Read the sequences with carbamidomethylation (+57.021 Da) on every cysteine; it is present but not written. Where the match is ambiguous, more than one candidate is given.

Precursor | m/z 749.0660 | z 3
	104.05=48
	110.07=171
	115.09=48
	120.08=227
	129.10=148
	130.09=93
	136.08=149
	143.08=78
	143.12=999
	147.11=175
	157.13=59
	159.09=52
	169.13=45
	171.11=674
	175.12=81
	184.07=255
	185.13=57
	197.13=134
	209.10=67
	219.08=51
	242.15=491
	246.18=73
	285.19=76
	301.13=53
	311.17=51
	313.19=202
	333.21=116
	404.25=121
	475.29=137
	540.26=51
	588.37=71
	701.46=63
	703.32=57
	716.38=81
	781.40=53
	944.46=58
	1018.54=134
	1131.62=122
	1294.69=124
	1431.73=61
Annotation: 147.11 (y1+ +K) | 246.18 (y2+ +V) | 333.21 (y3+ +S) | 404.25 (y4+ +A) | 475.29 (y5+ +A) | 588.37 (y6+ +L) | 701.46 (y7+ +L) | 1018.54 (y10+ +SDD) | 1131.62 (y11+ +L) | 1294.69 (y12+ +Y) | 716.38 (y13++ +H) | 171.11 (b2+ +AV) | 242.15 (b3+ +A) | 313.19 (b4+ +A) | 129.10 (y1-H2O+) | 130.09 (y1-NH3+) | 143.12 (a2+) | 285.19 (a4+) | 115.09 (internal AA-CO) | 143.08 (internal AA) | 157.13 (internal LA-CO) | 185.13 (internal LA) | 209.10 (internal AH) | 219.08 (internal SM) | 301.13 (internal HY) | 104.05 (imm(M)) | 110.07 (imm(H)) | 136.08 (imm(Y))
Call: AVAAVSMLAHYLSDDLLAASVK
Match confidence: 99%
Mods: none; Elemental formula: C100H165N25O31S; Mass error: -2.8 ppm; Intensity explained: 81%; Backbone bonds with an ion: 14 of 21; Protein match: Cullin binding protein CanA (NCU08875, V5IKW9); Measured neutral mass: 2244.176 Da; Order not fixed by the main ion series: A1-V2, V5-A9, S13-D15

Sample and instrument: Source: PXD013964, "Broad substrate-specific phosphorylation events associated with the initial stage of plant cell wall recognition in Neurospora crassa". Origin (species): Neurospora crassa. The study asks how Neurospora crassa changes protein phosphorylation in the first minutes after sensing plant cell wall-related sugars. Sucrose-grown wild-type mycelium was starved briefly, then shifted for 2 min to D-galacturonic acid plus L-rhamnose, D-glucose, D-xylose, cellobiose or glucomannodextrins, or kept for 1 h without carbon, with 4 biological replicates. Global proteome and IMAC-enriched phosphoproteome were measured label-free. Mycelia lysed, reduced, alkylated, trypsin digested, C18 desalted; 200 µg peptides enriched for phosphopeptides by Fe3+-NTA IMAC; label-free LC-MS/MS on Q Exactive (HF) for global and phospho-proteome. Experimental condition: strain: FGSC 2489; genotype: wild type; medium: Vogel's salts, pre-grown on 2% sucrose; treatment: glucomannodextrins; dose: 2 mM; time: 2 minute. The peptides come from proteins digested with trypsin.